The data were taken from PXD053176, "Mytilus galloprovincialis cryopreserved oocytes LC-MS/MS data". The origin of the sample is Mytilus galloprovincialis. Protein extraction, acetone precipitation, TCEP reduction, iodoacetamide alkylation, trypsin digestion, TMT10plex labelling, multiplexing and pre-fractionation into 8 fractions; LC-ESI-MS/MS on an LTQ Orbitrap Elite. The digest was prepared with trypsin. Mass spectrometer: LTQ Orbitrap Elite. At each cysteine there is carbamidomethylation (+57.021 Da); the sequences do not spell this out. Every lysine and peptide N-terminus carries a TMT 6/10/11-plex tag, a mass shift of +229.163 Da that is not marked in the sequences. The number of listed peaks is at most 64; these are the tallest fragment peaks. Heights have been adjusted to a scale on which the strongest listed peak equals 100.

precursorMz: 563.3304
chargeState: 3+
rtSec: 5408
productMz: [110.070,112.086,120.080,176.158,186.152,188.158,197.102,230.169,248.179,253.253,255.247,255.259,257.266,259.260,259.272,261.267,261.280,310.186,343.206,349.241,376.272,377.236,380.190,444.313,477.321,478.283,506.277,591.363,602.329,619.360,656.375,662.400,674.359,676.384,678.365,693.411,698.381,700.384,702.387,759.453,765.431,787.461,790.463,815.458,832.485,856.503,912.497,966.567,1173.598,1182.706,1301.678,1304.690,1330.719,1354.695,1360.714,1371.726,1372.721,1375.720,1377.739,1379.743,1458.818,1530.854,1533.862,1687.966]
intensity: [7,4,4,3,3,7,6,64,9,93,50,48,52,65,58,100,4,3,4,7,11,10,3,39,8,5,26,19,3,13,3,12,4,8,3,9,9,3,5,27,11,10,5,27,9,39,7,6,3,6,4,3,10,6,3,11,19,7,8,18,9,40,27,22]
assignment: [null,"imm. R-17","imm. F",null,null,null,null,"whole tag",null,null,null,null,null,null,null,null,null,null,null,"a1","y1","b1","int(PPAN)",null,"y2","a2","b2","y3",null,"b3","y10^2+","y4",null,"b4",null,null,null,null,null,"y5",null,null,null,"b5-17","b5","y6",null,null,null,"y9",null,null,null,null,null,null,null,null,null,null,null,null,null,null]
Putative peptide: FELGRPPANTK
Confidence: 0.99
Could also be: none
Elemental formula: C71[13C]8H128N18[15N]2O20
Share of listed intensity explained: 27%
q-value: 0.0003
Protein match: 40S ribosomal protein S8 (MGAL_10B083017, A0A8B6E237)
Measured neutral mass: 1686.969 Da
Order not shown by the fragments: none